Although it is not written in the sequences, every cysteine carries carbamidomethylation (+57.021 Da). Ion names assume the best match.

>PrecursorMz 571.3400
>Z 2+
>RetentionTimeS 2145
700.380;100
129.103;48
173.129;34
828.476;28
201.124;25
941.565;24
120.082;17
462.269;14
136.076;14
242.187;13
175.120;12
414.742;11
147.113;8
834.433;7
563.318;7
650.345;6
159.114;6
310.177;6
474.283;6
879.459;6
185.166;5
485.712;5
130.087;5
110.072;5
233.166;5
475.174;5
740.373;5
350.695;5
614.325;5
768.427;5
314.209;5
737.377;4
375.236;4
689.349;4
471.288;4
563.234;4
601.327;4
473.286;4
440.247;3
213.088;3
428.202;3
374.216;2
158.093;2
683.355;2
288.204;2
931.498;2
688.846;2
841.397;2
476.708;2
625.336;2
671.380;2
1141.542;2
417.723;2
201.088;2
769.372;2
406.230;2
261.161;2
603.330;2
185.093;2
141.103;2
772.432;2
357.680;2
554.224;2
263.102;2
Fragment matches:
- y1-NH3, 158.093
- a2, 173.129
- y1, 175.120
- b2, 201.124
- int IK, 242.187
- y2, 288.204
- b3, 314.209
- y5^2, 350.695
- y6-NH3^2, 406.230
- y6^2, 414.742
- y7^2, 471.288
- y3, 474.283
- y4, 603.330
- y5-NH3, 683.355
- y5, 700.380
- y6, 828.476
- y7, 941.565
Sequences that fit:
1) SIIKPEWIR, 0.99
Modified residues: none | Formula: C54H88N14O13 | Theoretical neutral mass: 1140.6655 Da | Bond coverage: 7 of 8 | Source protein: Ubiquitin-protein ligase E3B (UBE3B, Q7Z3V4) | Residues: 905-913 | Taxon: Homo sapiens | Measured neutral mass: 1140.665 Da | Order not fixed by the main ion series: S1-I2

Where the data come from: The sample material stems from Homo sapiens. The proteins had been digested by trypsin. These are HCD spectra.